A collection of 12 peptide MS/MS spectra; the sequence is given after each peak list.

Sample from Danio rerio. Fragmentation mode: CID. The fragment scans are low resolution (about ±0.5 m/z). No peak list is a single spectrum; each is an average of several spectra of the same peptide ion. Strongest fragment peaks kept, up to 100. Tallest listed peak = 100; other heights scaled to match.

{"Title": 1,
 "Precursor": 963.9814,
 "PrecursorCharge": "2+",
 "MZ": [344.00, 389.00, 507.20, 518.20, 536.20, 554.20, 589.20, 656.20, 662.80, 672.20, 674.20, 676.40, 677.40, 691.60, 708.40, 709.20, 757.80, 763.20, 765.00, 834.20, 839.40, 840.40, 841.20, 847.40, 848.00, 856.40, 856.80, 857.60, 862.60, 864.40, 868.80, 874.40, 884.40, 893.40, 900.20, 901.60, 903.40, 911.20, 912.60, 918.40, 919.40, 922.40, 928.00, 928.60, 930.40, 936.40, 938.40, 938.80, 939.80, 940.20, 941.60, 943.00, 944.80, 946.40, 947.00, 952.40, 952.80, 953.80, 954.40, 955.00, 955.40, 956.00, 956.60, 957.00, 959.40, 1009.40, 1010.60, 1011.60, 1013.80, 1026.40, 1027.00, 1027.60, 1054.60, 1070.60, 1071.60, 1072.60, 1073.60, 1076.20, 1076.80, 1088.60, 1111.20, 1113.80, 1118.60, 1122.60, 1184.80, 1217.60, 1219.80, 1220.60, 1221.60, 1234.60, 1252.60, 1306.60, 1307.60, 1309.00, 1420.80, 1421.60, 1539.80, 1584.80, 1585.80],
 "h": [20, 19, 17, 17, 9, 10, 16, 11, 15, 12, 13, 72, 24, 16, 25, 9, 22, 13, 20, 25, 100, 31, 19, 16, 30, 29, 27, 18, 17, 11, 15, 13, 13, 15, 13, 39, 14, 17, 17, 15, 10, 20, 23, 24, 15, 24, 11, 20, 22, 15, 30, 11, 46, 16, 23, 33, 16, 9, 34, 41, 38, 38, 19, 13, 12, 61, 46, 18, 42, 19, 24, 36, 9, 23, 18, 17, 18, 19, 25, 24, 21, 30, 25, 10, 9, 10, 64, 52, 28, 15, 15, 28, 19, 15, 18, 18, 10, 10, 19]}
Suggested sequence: SQQYNSPIGLYSAETLR - firm, 99%
Annotated peaks: {"y4": 518.20, "y5": 589.20, "y6": 676.40, "y7": 839.40, "y8": 952.40, "y9": 1009.40, "y10": 1122.60, "y11": 1219.80, "y12": 1306.60, "y13": 1420.80, "y15²⁺": 856.40, "b3": 344.00, "b4": 507.20, "b6": 708.40, "b8": 918.40, "b10": 1088.60, "b10-H2O": 1070.60, "b11-NH3": 1234.60, "parent-H2O²⁺": 955.00, "y6 iso1": 677.40, "y7 iso1": 840.40, "b8 iso1": 919.40, "y9 iso1": 1010.60, "b10-H2O iso1": 1071.60, "y12 iso1": 1307.60}

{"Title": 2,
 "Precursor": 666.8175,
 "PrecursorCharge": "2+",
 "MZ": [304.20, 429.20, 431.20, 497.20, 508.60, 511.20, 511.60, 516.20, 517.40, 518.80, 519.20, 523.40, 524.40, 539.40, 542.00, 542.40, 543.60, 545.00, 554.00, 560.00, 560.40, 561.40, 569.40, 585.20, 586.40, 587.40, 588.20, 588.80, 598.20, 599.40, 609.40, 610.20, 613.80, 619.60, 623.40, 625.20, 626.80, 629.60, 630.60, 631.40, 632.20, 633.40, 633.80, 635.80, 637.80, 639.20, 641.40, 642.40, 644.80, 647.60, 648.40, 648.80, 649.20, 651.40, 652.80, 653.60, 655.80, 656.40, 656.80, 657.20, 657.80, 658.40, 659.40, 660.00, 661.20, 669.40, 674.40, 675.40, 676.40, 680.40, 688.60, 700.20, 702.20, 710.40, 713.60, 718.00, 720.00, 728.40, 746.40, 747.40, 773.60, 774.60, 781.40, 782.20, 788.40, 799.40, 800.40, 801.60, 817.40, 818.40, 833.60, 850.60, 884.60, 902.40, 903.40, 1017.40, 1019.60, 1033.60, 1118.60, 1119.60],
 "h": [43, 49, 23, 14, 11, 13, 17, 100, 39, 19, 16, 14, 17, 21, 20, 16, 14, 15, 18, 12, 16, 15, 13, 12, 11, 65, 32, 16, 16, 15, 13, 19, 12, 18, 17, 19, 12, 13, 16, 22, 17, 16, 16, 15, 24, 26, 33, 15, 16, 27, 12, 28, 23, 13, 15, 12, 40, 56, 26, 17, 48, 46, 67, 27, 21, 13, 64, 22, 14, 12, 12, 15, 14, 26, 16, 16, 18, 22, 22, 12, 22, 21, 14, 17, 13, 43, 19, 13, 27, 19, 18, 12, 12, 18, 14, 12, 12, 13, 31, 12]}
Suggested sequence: TLTDEVSAPDER - firm, 99%
Annotated peaks: {"y2": 304.20, "y4": 516.20, "y5": 587.40, "y6": 674.40, "y8": 902.40, "y9": 1017.40, "y10": 1118.60, "y10²⁺": 560.00, "b4": 431.20, "b5": 560.40, "b6": 659.40, "b7": 746.40, "b8": 817.40, "b6-H2O": 641.40, "b7-H2O": 728.40, "b8-H2O": 799.40, "parent-H2O²⁺": 657.80, "b6-H2O iso1": 642.40, "y6 iso1": 675.40, "b7 iso1": 747.40, "b8-H2O iso1": 800.40, "y10 iso1": 1119.60}

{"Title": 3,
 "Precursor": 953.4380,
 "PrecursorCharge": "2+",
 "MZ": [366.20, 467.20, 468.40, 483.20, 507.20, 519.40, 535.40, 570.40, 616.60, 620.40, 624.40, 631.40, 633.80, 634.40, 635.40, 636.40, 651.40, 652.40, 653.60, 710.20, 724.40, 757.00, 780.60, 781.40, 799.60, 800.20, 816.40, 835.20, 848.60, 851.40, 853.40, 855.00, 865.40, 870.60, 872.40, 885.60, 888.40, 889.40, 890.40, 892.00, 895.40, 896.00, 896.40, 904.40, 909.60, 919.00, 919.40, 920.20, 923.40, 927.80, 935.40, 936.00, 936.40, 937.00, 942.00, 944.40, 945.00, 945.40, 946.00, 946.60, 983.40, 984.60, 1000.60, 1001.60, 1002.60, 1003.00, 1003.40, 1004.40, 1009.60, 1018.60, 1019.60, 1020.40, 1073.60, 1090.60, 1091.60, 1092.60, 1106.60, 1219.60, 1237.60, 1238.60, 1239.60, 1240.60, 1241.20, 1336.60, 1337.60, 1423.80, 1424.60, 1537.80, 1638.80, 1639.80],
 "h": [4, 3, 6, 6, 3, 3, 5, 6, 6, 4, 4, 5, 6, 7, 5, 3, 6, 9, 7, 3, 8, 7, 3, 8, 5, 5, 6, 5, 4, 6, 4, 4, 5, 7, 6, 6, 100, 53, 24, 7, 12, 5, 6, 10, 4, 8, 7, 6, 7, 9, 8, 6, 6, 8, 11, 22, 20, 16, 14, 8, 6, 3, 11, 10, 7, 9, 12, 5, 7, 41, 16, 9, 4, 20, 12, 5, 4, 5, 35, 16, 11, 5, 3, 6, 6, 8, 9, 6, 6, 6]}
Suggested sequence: VPATNSVFSDPC(+57.02)YGTYK - firm, 99%
Annotated peaks: {"y4": 468.40, "y5": 631.40, "y7": 888.40, "y8": 1003.40, "y9": 1090.60, "y10": 1237.60, "y11": 1336.60, "y12": 1423.80, "y13": 1537.80, "y14": 1638.80, "y16²⁺": 904.40, "b5": 483.20, "b6": 570.40, "b8": 816.40, "b10": 1018.60, "y10-H2O": 1219.60, "b7-H2O": 651.40, "b7-NH3": 652.40, "b9-H2O": 885.60, "b10-H2O": 1000.60, "parent-H2O²⁺": 944.40, "y7 iso1": 889.40, "y8 iso1": 1004.40, "b10 iso1": 1019.60, "y9 iso1": 1091.60, "y10 iso1": 1238.60, "y11 iso1": 1337.60, "y14 iso1": 1639.80}

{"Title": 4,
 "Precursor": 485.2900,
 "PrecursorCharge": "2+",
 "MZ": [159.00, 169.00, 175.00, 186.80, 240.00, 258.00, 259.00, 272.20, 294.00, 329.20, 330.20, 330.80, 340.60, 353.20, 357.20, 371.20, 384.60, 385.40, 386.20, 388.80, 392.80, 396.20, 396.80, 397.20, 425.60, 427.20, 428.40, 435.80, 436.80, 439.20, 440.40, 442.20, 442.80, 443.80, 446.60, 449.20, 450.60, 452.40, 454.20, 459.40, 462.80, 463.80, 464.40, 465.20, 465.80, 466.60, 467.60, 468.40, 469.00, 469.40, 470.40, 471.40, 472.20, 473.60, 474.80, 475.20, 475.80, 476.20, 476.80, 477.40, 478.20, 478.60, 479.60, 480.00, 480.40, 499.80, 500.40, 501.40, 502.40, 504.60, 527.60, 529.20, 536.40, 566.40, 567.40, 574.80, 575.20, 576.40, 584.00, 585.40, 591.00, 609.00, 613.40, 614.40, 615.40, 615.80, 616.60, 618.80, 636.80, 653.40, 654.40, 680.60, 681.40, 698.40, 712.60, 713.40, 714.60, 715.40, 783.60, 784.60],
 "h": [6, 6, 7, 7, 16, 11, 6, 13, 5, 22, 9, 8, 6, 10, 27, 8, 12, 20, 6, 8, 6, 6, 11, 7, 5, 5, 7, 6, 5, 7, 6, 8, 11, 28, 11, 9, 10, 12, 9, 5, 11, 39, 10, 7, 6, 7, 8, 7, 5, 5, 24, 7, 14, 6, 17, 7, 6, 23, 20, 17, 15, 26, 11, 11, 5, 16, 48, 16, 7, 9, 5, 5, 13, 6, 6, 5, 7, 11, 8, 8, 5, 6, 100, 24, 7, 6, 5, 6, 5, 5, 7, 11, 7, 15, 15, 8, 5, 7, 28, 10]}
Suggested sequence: VSAVIDLPR - firm, 99%
Annotated peaks: {"y2": 272.20, "y3": 385.40, "y4": 500.40, "y5": 613.40, "y6": 712.60, "y7": 783.60, "b4": 357.20, "b5": 470.40, "b6": 585.40, "b7": 698.40, "b5-H2O": 452.40, "parent-H2O²⁺": 476.20, "y3 iso1": 386.20, "b5 iso1": 471.40, "y4 iso1": 501.40, "y5 iso1": 614.40, "y6 iso1": 713.40, "y7 iso1": 784.60}

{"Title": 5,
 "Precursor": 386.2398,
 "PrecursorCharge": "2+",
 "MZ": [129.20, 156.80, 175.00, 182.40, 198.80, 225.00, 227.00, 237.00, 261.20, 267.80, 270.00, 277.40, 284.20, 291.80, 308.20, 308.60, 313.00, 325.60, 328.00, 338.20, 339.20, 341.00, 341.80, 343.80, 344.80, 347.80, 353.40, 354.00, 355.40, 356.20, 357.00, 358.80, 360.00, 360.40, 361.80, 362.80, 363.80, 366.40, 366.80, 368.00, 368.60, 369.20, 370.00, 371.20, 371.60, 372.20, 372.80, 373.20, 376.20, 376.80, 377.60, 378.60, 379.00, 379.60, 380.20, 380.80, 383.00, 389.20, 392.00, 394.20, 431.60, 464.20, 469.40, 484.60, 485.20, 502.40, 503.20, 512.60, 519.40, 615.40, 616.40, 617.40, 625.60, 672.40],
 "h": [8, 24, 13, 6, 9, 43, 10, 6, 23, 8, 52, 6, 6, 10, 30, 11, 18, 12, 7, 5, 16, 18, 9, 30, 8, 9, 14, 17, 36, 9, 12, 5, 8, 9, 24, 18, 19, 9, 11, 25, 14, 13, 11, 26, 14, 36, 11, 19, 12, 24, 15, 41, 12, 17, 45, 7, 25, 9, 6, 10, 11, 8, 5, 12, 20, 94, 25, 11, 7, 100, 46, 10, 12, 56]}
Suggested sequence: VGLIQNK - firm, 99%
Annotated peaks: {"y2": 261.20, "y3": 389.20, "y4": 502.40, "y5": 615.40, "y5²⁺": 308.20, "y6": 672.40, "b3": 270.00, "y3-H2O": 371.20, "y4 iso1": 503.20, "y5 iso1": 616.40}

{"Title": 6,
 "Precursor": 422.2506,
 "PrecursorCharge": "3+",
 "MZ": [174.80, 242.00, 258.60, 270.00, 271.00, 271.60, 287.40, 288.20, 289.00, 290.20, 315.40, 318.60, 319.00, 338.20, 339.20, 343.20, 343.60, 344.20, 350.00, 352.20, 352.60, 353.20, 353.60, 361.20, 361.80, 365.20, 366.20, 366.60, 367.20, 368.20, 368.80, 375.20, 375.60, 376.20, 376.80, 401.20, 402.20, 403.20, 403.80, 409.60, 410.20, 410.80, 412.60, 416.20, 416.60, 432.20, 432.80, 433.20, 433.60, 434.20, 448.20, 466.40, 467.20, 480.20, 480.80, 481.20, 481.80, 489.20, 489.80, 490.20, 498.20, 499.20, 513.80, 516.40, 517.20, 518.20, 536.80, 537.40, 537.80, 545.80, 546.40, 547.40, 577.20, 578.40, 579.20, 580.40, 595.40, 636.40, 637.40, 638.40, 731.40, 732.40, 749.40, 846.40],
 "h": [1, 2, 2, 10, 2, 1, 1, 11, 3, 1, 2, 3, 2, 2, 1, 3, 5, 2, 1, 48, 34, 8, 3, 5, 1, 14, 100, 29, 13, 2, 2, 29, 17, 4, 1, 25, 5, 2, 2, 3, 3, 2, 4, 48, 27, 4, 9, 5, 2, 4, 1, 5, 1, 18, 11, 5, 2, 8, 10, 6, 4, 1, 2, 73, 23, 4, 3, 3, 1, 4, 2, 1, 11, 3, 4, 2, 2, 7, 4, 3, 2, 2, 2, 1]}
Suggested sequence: RIPPDGLDILR - firm, 99%
Annotated peaks: {"y2": 288.20, "y4": 516.40, "b5": 579.20, "b6": 636.40, "b7²⁺": 375.20, "b8²⁺": 432.80, "b7-H2O²⁺": 366.20, "b9-H2O²⁺": 480.20, "b2 or y2-H2O": 270.00, "y3 or y7²⁺": 401.20, "b9²⁺ or y9-H2O²⁺": 489.20, "parent-H2O³⁺": 416.20}

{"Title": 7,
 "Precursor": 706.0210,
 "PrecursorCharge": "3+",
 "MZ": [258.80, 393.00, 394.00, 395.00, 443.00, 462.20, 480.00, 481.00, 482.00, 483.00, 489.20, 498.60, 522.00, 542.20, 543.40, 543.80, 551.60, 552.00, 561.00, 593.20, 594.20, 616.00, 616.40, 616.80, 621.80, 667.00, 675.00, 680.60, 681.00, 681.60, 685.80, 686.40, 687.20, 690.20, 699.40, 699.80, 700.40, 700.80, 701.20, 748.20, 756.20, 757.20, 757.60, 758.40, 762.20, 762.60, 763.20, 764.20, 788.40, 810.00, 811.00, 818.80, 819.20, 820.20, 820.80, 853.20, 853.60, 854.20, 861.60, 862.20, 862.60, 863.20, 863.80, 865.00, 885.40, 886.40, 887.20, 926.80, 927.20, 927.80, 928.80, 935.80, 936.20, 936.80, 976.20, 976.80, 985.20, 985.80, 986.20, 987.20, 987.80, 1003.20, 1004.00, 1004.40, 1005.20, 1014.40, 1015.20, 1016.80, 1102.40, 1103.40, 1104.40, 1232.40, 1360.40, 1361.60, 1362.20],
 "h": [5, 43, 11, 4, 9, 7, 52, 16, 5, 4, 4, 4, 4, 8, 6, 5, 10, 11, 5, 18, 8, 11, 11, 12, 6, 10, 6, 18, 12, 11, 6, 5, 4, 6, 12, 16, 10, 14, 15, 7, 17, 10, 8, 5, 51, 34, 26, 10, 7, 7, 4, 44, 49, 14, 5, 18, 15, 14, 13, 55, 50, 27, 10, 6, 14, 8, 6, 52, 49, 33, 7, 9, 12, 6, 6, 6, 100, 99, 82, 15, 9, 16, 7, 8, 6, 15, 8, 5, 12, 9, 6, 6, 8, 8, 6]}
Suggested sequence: VPFVVGSSDDVEEYLSFVK - firm, 99%
Annotated peaks: {"y3": 393.00, "y4": 480.00, "y5": 593.20, "y6": 756.20, "y7": 885.40, "y8": 1014.40, "b4": 443.00, "b5": 542.20, "b10": 1003.20, "b11": 1102.40, "b11²⁺": 552.00, "b12²⁺": 616.00, "b13": 1360.40, "b13²⁺": 680.60, "b14²⁺": 762.20, "b15²⁺": 819.20, "b16²⁺": 862.20, "b17²⁺": 936.20, "b18²⁺": 985.20, "b16-H2O²⁺": 853.20, "b17-H2O²⁺": 926.80, "parent-H2O³⁺": 699.80, "y3 iso1": 394.00, "y4 iso1": 481.00, "y5 iso1": 594.20, "y6 iso1": 757.20, "y7 iso1": 886.40, "b11 iso1": 1103.40, "b13 iso1": 1361.60}

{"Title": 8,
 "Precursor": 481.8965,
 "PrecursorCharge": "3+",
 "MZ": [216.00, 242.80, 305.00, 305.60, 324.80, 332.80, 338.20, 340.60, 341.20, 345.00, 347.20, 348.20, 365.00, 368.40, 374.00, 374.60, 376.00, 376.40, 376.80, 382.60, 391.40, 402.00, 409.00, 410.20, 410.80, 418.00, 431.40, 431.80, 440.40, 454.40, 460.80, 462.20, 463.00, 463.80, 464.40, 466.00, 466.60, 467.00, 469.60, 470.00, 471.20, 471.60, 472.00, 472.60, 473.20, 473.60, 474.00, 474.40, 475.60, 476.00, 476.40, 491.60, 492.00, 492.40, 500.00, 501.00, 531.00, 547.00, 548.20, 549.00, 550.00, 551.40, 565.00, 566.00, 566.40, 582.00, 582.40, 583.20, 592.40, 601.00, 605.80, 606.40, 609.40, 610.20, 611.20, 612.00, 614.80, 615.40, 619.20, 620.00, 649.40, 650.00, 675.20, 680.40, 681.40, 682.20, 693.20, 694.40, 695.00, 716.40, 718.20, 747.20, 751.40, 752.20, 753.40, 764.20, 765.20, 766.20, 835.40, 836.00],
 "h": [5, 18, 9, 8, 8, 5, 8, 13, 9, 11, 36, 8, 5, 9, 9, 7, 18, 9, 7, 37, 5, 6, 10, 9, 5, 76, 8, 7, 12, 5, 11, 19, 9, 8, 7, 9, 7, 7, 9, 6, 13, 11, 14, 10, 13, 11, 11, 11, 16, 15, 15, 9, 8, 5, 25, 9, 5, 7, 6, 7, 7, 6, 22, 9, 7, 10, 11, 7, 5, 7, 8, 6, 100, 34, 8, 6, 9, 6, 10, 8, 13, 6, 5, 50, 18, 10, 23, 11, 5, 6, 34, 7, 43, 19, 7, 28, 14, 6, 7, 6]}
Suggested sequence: SQEGYQAAFDISK - firm, 99%
Annotated peaks: {"y3": 347.20, "y4": 462.20, "y5": 609.40, "y6": 680.40, "y6²⁺": 340.60, "y7": 751.40, "y7²⁺": 376.40, "y8²⁺": 440.40, "y11²⁺": 614.80, "b3": 345.00, "b4": 402.00, "b6": 693.20, "b7": 764.20, "b7²⁺": 382.60, "b8": 835.40, "b8²⁺": 418.00, "b9²⁺": 491.60, "b12²⁺": 649.40, "b11²⁺ or y11-H2O²⁺": 605.80, "parent-H2O³⁺": 476.00, "y6 iso1": 681.40, "b7 iso1": 765.20}

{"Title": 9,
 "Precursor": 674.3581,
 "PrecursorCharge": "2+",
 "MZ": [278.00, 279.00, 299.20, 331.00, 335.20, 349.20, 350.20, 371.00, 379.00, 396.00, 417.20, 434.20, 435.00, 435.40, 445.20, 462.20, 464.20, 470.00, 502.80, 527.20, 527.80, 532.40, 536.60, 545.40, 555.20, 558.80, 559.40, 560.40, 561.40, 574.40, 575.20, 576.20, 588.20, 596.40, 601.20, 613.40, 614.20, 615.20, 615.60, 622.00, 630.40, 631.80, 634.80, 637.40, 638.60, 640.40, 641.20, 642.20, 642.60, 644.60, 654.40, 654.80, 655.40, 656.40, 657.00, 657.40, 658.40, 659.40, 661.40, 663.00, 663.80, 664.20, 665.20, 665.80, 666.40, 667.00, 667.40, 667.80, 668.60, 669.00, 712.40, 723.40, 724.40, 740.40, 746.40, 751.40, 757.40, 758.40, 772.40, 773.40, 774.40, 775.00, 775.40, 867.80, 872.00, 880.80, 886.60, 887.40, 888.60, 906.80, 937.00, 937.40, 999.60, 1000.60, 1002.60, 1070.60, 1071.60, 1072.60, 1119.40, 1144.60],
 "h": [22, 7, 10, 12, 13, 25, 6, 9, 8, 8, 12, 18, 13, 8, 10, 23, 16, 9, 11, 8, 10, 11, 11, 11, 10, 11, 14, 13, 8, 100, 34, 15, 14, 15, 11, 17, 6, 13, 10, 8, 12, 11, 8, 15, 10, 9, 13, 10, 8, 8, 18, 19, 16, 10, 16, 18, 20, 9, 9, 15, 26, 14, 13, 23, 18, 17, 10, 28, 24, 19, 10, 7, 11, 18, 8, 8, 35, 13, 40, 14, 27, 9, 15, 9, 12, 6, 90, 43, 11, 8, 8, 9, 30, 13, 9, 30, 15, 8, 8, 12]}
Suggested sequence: YNAINVVPAAMGK - firm, 99%
Annotated peaks: {"y3": 335.20, "y6": 574.40, "y8": 772.40, "y9": 886.60, "y10": 999.60, "y11": 1070.60, "b3": 349.20, "b4": 462.20, "b7": 774.40, "b11": 1144.60, "b4-NH3": 445.20, "b7-NH3": 757.40, "a4": 434.20, "b3 iso1": 350.20, "b7-NH3 iso1": 758.40, "y8 iso1": 773.40, "y9 iso1": 887.40, "y10 iso1": 1000.60, "y11 iso1": 1071.60}

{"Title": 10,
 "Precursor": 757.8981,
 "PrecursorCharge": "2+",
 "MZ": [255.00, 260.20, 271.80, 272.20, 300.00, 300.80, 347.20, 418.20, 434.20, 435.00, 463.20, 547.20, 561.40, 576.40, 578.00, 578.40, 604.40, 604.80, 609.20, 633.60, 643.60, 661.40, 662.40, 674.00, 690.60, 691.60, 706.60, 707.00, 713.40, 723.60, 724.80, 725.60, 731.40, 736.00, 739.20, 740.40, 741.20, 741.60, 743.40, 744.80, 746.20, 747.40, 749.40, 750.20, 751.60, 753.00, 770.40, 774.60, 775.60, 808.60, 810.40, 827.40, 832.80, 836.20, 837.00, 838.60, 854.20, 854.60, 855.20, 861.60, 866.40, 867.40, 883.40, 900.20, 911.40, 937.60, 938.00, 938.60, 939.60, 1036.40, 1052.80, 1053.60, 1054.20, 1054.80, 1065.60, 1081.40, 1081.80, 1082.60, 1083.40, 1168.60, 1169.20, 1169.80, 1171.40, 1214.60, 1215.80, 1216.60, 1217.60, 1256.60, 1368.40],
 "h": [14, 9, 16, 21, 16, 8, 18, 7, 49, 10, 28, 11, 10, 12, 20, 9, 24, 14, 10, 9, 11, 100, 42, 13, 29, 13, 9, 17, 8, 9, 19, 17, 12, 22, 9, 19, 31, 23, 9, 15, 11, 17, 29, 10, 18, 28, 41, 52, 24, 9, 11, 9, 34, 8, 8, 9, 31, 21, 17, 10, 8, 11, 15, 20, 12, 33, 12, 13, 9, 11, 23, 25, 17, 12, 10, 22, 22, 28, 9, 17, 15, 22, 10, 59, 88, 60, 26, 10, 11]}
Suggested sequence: WLYDYLGGISSLK - firm, 99%
Annotated peaks: {"y2": 260.20, "y3": 347.20, "y4": 434.20, "y5": 547.20, "y6": 604.40, "y7": 661.40, "y8": 774.60, "y9": 937.60, "y11": 1215.80, "b3": 463.20, "b4": 578.40, "b5": 741.20, "b6": 854.20, "b7": 911.40, "b9": 1081.40, "b10": 1168.60, "b6-H2O": 836.20, "a2": 272.20, "a5": 713.40, "y7 iso1": 662.40, "y8 iso1": 775.60}

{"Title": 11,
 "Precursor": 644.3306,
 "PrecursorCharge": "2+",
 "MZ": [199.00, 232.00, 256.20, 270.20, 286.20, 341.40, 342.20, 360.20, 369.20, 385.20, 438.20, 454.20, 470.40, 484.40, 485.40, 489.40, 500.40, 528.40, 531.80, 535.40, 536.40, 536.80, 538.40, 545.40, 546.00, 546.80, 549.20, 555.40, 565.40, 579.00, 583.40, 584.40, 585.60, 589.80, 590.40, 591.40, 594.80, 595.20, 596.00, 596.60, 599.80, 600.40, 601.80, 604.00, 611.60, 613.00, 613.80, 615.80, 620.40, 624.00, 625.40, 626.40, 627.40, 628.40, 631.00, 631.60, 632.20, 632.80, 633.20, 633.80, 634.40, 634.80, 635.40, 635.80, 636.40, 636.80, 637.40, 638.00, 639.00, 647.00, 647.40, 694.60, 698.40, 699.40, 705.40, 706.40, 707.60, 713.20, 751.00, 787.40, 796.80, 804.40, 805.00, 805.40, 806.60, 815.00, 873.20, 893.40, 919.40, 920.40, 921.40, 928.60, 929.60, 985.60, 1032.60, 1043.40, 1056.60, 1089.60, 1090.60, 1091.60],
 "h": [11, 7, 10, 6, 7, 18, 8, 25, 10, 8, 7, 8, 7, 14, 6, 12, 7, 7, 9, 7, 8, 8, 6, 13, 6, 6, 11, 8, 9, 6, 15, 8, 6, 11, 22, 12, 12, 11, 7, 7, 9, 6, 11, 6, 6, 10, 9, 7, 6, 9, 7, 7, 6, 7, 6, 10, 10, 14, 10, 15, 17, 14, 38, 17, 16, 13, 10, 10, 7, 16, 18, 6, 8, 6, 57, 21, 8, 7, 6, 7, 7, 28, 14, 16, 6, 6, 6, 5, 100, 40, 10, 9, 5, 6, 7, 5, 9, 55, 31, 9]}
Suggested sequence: VVGIDVDTEGAGR - firm, 99%
Annotated peaks: {"y4": 360.20, "y5": 489.40, "y6": 590.40, "y7": 705.40, "y8": 804.40, "y9": 919.40, "y10": 1032.60, "y11": 1089.60, "y11²⁺": 545.40, "b3": 256.20, "b4": 369.20, "b5": 484.40, "b6": 583.40, "b7": 698.40, "b9": 928.60, "b10": 985.60, "b11": 1056.60, "y3-NH3": 286.20, "y8-NH3": 787.40, "b6-H2O": 565.40, "a4": 341.40, "a6": 555.40, "parent-H2O²⁺": 635.40, "y7 iso1": 706.40, "y9 iso1": 920.40, "b9 iso1": 929.60, "y11 iso1": 1090.60}

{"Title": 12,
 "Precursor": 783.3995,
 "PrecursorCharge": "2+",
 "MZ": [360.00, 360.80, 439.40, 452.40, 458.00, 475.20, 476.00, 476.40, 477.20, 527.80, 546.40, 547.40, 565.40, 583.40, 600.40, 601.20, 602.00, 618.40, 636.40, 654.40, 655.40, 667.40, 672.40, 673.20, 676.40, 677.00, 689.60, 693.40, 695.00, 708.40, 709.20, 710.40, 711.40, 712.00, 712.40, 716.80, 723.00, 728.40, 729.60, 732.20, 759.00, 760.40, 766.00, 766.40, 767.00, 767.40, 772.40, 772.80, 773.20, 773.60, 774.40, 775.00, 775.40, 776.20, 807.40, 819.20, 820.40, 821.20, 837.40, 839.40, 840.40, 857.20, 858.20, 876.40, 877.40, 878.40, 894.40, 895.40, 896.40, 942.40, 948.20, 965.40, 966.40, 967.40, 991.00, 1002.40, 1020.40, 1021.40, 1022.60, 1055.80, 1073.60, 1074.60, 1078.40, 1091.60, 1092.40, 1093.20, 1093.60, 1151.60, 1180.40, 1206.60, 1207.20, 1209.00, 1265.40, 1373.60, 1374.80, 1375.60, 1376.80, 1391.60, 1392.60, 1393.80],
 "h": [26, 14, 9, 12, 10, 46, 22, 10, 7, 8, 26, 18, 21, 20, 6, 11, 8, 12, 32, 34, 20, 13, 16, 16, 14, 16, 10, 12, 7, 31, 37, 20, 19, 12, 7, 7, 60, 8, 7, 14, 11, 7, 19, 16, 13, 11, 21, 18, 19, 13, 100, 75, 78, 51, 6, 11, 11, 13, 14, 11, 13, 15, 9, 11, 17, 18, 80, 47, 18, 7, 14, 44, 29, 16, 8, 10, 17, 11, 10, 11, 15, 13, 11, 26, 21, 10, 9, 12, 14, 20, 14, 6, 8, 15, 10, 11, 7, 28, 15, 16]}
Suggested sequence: TITATLAGQYADGQR - firm, 99%
Annotated peaks: {"y3": 360.00, "y4": 475.20, "y5": 546.40, "y6": 709.20, "y7": 837.40, "y8": 894.40, "y9": 965.40, "y10": 1078.40, "y13²⁺": 676.40, "b6": 601.20, "b7": 672.40, "b10": 1020.40, "b11": 1091.60, "b12": 1206.60, "b14": 1391.60, "y8-H2O": 876.40, "y8-NH3": 877.40, "b6-H2O": 583.40, "b7-H2O": 654.40, "b9-H2O": 839.40, "b9-NH3": 840.40, "b11-H2O": 1073.60, "b14-H2O": 1373.60, "parent-H2O²⁺": 774.40, "y8 iso1": 895.40, "y9 iso1": 966.40, "b10 iso1": 1021.40, "b11 iso1": 1092.40, "b14 iso1": 1392.60}